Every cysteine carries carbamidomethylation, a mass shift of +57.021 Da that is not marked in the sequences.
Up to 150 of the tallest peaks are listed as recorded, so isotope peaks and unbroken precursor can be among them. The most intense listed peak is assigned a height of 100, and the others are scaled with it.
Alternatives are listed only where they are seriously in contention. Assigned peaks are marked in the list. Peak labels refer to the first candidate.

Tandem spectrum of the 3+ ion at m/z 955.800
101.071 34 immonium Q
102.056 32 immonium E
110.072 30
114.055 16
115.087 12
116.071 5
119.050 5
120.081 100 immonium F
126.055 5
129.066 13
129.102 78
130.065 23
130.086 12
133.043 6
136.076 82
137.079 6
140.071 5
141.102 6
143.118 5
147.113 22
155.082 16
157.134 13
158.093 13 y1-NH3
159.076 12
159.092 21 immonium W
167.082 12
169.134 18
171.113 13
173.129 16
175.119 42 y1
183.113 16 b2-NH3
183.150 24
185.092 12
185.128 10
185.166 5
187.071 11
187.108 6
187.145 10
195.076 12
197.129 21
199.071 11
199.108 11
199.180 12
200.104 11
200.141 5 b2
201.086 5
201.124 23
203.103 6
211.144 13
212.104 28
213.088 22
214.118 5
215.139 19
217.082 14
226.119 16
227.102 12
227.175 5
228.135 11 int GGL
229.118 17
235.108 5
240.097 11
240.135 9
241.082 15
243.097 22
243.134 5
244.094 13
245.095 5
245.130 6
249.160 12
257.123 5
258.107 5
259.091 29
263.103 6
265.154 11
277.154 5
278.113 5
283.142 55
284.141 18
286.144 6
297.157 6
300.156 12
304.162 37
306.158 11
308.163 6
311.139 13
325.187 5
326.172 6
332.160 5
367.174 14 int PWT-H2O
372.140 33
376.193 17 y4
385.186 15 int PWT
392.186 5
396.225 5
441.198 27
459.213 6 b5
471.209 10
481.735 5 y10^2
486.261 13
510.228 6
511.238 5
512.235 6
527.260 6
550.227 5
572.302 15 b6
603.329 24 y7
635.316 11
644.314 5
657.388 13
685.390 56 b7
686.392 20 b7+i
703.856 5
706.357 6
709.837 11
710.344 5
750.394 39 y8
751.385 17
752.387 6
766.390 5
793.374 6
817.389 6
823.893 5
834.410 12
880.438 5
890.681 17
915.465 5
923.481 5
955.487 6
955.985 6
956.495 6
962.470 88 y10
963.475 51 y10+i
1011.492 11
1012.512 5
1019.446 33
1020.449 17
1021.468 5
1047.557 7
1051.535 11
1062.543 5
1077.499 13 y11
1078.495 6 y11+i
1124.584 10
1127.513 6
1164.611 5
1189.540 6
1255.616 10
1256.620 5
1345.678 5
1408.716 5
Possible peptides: {"KASGDLIPWTVSEQFQDPDFGGLSGGR at M+1": "85%"}
Formula: C127H190N34O42
Bonds covered: 10 of 26
Organism: Homo sapiens
Precursor neutral mass: 2864.378 Da (M+1 peak)
Order taken from the database: K1-A2, S3-D5, P8-Q16, P18-D19, G21-L23, S24-G26

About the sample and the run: Material from Homo sapiens was analysed. Proteolysis was carried out with trypsin. Note that fragmentation was by HCD.